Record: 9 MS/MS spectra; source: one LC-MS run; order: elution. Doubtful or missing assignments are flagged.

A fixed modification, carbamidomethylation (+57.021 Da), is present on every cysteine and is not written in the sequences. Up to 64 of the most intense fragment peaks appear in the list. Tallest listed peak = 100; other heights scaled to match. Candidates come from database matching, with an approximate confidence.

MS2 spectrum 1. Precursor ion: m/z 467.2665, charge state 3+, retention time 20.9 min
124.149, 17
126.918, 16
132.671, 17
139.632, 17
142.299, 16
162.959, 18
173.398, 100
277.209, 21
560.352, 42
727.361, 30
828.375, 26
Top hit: RPVVCDIASVKR (60%)
Precursor neutral mass: 1398.778 Da
Peak identities:
124.149, 17 n/a
126.918, 16 n/a
132.671, 17 n/a
139.632, 17 n/a
142.299, 16 n/a
162.959, 18 n/a
173.398, 100 n/a
277.209, 21 n/a
560.352, 42 y5
727.361, 30 b6
828.375, 26 n/a

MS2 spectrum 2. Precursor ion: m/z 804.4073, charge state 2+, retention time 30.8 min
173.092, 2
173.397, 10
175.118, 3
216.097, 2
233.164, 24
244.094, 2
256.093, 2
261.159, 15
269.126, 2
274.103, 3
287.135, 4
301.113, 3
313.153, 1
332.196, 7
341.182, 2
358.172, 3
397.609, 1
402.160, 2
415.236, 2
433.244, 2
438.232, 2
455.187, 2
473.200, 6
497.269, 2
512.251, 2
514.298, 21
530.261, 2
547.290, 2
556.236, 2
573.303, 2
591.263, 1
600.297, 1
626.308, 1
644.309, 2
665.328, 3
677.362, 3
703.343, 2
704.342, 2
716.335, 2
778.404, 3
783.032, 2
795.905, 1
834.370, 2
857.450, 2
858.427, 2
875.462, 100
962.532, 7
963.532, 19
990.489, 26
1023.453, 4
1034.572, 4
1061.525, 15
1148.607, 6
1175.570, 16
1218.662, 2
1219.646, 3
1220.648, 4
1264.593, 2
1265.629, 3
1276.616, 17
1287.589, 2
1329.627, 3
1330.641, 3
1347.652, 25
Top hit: FIATNADPTYPLER (99%)
Calculated mass: 1606.7991 Da
Protein match: Putative hydrolase YutF (yutF, A0A0D8FXI2)
Precursor neutral mass: 1606.800 Da
Stretches of unproven order: F1-I2, P11-E13
Peak identities:
173.092, 2 internal AT
173.397, 10 n/a
175.118, 3 y1
216.097, 2 internal TN
233.164, 24 a2
244.094, 2 n/a
256.093, 2 n/a
261.159, 15 b2
269.126, 2 n/a
274.103, 3 n/a
287.135, 4 y2-NH3
301.113, 3 internal NAD
313.153, 1 n/a
332.196, 7 b3
341.182, 2 n/a
358.172, 3 internal ATNA
397.609, 1 n/a
402.160, 2 internal TNAD
415.236, 2 b4-H2O
433.244, 2 b4
438.232, 2 y7++
455.187, 2 n/a
473.200, 6 n/a
497.269, 2 y4-NH3
512.251, 2 n/a
514.298, 21 y4
530.261, 2 b5-NH3
547.290, 2 b5
556.236, 2 n/a
573.303, 2 n/a
591.263, 1 n/a
600.297, 1 n/a
626.308, 1 n/a
644.309, 2 n/a
665.328, 3 y12-H2O++
677.362, 3 y5
703.343, 2 n/a
704.342, 2 n/a
716.335, 2 n/a
778.404, 3 y6
783.032, 2 n/a
795.905, 1 n/a
834.370, 2 n/a
857.450, 2 y7-H2O
858.427, 2 y7-NH3
875.462, 100 y7
962.532, 7 n/a
963.532, 19 n/a
990.489, 26 y8
1023.453, 4 n/a
1034.572, 4 n/a
1061.525, 15 y9
1148.607, 6 n/a
1175.570, 16 y10
1218.662, 2 n/a
1219.646, 3 n/a
1220.648, 4 n/a
1264.593, 2 n/a
1265.629, 3 n/a
1276.616, 17 y11
1287.589, 2 n/a
1329.627, 3 n/a
1330.641, 3 n/a
1347.652, 25 y12

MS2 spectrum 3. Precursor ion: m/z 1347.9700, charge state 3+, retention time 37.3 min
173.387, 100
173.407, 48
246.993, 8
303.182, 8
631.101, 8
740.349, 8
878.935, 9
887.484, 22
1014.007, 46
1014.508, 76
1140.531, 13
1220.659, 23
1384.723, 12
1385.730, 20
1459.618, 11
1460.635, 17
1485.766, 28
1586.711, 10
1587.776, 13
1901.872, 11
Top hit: not identified
Precursor neutral mass: 4040.888 Da

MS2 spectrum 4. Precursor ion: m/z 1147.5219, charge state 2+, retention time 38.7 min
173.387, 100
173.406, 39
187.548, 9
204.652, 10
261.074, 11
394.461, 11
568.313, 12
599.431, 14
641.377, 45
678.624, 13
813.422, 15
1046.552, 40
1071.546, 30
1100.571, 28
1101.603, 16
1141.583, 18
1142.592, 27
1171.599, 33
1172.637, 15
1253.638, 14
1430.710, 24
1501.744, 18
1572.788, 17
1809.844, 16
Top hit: DQDFSEAACVASSLGDPGQLAR (90%)
Calculated mass: 2293.0281 Da
Protein match: Phosphorylated carbohydrates phosphatase (FEAC_25140, A0A0D8FU21)
Precursor neutral mass: 2293.029 Da
Stretches of unproven order: D1-E6, C9-V10, S12-L14, G15-D16, P17-R22
Peak identities:
173.387, 100 n/a
173.406, 39 n/a
187.548, 9 n/a
204.652, 10 n/a
261.074, 11 n/a
394.461, 11 n/a
568.313, 12 n/a
599.431, 14 n/a
641.377, 45 y6
678.624, 13 n/a
813.422, 15 y8
1046.552, 40 n/a
1071.546, 30 n/a
1100.571, 28 y11
1101.603, 16 n/a
1141.583, 18 n/a
1142.592, 27 n/a
1171.599, 33 y12
1172.637, 15 n/a
1253.638, 14 n/a
1430.710, 24 y14
1501.744, 18 y15
1572.788, 17 y16
1809.844, 16 n/a

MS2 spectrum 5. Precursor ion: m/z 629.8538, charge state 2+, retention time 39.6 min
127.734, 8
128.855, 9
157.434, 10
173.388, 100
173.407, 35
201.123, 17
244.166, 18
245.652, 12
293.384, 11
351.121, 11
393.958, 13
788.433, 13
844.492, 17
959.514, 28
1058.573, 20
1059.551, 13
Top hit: VTVDVDLTIAGR (90%)
Calculated mass: 1257.6929 Da
Protein match: Carbon monoxide dehydrogenase subunit G (CoxG) (FEAC_06330, A0A0D8FX17)
Precursor neutral mass: 1257.693 Da
Stretches of unproven order: V1-T2, V5-R12
Peak identities:
127.734, 8 n/a
128.855, 9 n/a
157.434, 10 n/a
173.388, 100 n/a
173.407, 35 n/a
201.123, 17 b2
244.166, 18 n/a
245.652, 12 n/a
293.384, 11 n/a
351.121, 11 n/a
393.958, 13 n/a
788.433, 13 n/a
844.492, 17 y8
959.514, 28 y9
1058.573, 20 y10
1059.551, 13 n/a

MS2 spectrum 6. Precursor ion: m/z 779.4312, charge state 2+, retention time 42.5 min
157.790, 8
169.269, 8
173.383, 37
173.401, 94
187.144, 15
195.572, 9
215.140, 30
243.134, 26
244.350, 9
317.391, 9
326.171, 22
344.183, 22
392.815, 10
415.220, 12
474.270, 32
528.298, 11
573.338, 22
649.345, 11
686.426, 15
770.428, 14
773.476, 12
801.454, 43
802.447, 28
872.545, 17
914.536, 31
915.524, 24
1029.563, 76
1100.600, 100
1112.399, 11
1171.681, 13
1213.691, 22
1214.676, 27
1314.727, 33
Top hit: no reliable match
Precursor neutral mass: 1556.848 Da
Some peaks fit a peptide that may have been co-isolated: LETLADLDIVGEIR [z=2] - b2 243.13, b3 344.18, y4 474.27, y5 573.34, y8 914.54, y9 1029.56, y10 1100.60, y12 1314.73

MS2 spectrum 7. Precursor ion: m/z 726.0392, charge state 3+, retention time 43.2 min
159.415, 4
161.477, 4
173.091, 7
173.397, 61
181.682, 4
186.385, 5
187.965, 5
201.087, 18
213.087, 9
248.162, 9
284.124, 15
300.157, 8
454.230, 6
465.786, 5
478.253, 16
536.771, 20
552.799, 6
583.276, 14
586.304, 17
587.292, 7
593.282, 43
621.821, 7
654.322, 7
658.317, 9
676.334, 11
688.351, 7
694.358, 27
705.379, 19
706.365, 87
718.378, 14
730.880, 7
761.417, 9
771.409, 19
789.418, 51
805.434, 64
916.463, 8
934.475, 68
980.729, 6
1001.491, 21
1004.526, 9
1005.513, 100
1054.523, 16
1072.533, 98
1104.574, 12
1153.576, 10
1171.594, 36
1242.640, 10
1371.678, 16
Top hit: no peptide assigned
Precursor neutral mass: 2175.096 Da

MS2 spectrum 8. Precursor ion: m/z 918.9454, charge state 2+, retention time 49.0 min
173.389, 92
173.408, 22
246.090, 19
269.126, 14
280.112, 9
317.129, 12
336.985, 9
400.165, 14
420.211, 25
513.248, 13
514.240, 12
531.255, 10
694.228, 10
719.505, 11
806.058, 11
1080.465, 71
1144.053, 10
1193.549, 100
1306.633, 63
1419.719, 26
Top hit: unidentified
Precursor neutral mass: 1835.876 Da

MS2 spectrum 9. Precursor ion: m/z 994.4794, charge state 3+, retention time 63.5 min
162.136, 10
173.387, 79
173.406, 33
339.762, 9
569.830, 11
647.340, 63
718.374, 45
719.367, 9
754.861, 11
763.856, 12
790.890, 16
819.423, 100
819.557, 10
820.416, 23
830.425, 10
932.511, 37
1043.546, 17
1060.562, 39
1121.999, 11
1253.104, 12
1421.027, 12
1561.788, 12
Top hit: no confident match
Precursor neutral mass: 2980.416 Da

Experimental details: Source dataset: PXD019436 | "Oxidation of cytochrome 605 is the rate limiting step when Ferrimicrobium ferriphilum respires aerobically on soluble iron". The biological material was derived from Ferrimicrobium acidiphilum DSM 19497. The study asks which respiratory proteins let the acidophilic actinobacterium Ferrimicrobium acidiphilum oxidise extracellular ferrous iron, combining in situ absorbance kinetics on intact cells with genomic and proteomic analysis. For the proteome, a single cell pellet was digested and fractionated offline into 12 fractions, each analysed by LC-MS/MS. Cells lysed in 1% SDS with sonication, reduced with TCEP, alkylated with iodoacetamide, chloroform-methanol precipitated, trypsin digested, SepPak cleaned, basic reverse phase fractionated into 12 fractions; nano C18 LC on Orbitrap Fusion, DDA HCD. Digest: trypsin. Data were collected with HCD fragmentation on Orbitrap Fusion.